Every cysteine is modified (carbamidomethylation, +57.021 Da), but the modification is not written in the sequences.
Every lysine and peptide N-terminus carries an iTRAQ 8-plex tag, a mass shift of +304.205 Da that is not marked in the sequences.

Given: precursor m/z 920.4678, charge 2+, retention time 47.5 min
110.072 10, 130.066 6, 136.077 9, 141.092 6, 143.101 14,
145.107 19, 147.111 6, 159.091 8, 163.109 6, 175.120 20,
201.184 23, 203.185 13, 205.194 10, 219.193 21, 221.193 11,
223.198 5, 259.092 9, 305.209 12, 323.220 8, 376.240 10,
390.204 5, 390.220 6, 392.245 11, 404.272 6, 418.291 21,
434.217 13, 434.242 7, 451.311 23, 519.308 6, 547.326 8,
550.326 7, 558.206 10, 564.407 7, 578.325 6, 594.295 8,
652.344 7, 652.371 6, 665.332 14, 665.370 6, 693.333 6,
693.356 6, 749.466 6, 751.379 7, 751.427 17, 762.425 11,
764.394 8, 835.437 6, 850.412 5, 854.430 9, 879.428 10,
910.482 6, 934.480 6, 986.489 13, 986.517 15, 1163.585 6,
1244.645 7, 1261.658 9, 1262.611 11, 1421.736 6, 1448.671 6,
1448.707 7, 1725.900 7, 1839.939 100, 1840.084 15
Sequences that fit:
  SWFEPLVQDMQR - fairly confident
Mods: only the fixed ones
Chemical formula: C76[13C]7H126N21[15N]O23S
Theoretical neutral mass: 1838.9292 Da
Share of listed intensity explained: 29%
Bonds covered: 5 of 11
Taxon: Felis catus
Observed mass: 1838.921 Da
Order taken from the database: F3-E4, P5-D9, M10-Q11
Annotation: 1839.939 precursor, 175.120 y1, 986.517 y8, 434.217 y3, 1262.611 y10, 392.245 b1, 854.430 b4, 159.091 immonium W, 1448.707 y11, 550.326 a2, 578.325 b2

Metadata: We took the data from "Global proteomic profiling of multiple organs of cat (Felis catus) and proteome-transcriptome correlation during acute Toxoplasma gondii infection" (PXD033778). Origin (species): Felis catus. Sample conditions: time: 7 days post-infection. The protease used was trypsin. For these measurements the instrument was TripleTOF 5600.